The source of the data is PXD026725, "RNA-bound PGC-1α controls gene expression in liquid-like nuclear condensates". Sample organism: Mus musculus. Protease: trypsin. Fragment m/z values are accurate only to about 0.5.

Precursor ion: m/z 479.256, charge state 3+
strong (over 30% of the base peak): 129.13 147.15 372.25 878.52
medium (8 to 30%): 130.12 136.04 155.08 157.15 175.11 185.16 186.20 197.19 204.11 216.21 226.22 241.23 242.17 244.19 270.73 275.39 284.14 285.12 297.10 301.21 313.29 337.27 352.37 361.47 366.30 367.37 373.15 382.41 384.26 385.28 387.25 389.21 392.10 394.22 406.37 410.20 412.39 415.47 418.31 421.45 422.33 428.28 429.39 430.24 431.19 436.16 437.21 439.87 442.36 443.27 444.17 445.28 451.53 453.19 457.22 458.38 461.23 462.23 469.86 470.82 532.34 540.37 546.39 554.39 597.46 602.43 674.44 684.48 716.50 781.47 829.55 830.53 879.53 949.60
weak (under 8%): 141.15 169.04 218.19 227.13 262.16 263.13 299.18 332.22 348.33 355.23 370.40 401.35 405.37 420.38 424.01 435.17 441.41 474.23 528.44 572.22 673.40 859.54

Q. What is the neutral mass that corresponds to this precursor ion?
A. Multiplying (m/z − 1.00728) by 3 gives a neutral mass of 1434.746 Da.

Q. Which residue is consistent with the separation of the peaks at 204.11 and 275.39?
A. Observed 71.28, residue mass 71.04, matched to alanine (A).

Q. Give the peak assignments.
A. 147.15 y1, 204.11 y2, 275.39 y3, 372.25 y4, 443.27 y5, 540.37 y6, 597.46 y7, 299.18 y7 2+, 684.48 y8, 781.47 y9, 878.52 y10, 949.60 y11, 175.11 b2, 420.38 b9 2+, 129.13 y1-H2O, 355.23 y4-NH3, 244.19 a3 or b5 2+, 439.87 y10 2+ or b10-H2O 2+, 373.15 y4 isotope, 879.53 y10 isotope

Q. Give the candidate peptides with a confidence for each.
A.
#1 SSPSKAPPSGPAPAGK (prob. 99%)

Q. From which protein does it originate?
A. Coiled-coil and C2 domain-containing protein 1A (Cc2d1a, Q8K1A6), residues 458 to 473.